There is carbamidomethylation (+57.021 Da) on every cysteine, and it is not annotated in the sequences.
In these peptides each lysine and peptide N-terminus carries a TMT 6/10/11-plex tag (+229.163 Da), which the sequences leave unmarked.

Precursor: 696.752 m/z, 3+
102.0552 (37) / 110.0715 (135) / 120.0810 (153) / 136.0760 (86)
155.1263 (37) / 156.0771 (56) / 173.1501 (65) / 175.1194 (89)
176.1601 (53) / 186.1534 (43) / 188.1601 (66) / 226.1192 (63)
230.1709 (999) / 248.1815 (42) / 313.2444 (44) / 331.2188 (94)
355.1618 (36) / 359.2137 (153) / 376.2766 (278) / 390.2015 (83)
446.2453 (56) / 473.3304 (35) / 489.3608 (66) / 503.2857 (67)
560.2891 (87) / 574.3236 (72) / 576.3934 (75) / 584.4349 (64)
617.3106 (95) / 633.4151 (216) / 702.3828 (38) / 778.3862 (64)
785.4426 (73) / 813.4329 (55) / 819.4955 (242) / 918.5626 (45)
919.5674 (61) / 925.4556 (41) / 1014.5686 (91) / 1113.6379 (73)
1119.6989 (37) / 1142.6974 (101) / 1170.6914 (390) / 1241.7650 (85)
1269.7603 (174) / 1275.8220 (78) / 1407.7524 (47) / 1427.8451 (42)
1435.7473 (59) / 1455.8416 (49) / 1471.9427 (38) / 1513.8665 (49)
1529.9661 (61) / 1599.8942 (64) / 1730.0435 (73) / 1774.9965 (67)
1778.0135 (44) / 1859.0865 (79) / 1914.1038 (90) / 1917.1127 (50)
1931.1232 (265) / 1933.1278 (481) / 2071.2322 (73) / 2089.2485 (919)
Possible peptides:
  ESNGPVKVWGSIK 99%
Mods: only the fixed ones
Elemental formula: C87[13C]12H161N20[15N]3O25
Calculated monoisotopic mass: 2087.2348 Da
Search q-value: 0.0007
Protein: Superoxide dismutase [Cu-Zn] (SOD1, P00441)
Residues: 25-37
Observed mass: 2087.234 Da
Residues the ladder does not order: P5-V6
Ions assigned: 102.0552 is immonium E; 230.1709 is tag ion; 331.2188 is a(1); 359.2137 is b(1); 376.2766 is y(1); 446.2453 is b(2); 489.3608 is y(2); 560.2891 is b(3); 576.3934 is y(3); 617.3106 is b(4); 633.4151 is y(4); 785.4426 is a(6); 813.4329 is b(6); 819.4955 is y(5); 918.5626 is y(6); 1142.6974 is a(7); 1170.6914 is b(7); 1241.7650 is a(8); 1269.7603 is b(8); 1275.8220 is y(7); 1427.8451 is a(9); 1455.8416 is b(9); 1471.9427 is y(9); 1599.8942 is b(11); 1730.0435 is y(12)

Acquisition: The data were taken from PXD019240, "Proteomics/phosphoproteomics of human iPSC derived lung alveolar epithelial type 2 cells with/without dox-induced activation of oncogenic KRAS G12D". Derived from Homo sapiens. The sample: strain: iPSC line with NKX2-1 GFP and SFTPC tdTomato reporters; material: iPSC-derived alveolar epithelial type 2 cells; genotype: doxycycline-inducible KRAS G12D in AAVS1; extract: whole proteome; tmt mix: doxycycline vs vehicle. Peptides were produced with trypsin as the protease. What were the spectra measured on? Q Exactive HF-X. Fragments with a clear isotope pattern were recalculated as singly charged ions.